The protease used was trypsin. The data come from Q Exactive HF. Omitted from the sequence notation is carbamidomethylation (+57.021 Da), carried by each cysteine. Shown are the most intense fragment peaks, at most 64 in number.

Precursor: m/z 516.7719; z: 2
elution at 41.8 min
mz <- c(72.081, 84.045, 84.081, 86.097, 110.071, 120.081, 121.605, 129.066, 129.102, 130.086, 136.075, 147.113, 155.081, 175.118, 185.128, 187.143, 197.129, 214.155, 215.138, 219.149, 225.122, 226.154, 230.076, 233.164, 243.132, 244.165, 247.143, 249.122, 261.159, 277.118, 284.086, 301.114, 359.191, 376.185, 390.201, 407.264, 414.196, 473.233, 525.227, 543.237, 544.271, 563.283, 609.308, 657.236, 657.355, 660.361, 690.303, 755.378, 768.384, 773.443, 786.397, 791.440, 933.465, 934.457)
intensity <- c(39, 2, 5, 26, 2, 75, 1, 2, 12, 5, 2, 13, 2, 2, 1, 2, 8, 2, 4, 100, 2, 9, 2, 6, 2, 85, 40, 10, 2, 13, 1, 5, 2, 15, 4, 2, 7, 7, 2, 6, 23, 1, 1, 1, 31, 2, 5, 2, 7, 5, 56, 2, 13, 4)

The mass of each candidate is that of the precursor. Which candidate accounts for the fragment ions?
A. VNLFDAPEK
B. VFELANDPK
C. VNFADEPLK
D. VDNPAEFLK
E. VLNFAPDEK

The answer is B, VFELANDPK.

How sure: very high
Marked peaks: 147.113 (y1); 244.165 (y2); 359.191 (y3); 473.233 (y4); 544.271 (y5); 657.355 (y6); 786.397 (y7); 933.465 (y8); 247.143 (b2); 376.185 (b3); 129.102 (y1-H2O); 130.086 (y1-NH3); 226.154 (y2-H2O); 768.384 (y7-H2O); 219.149 (a2); 185.128 (int(LA)); 215.138 (int(EL-CO)); 225.122 (int(EL-H2O)); 230.076 (int(ND)); 243.132 (int(EL)); 249.122 (int(FE-CO)); 277.118 (int(FE)); 301.114 (int(AND)); 390.201 (int(FEL)); 414.196 (int(LAND)); 72.081 (immonium V); 84.045 (immonium E-H2O); 84.081 (immonium K-NH3); 86.097 (immonium L/I); 120.081 (immonium F)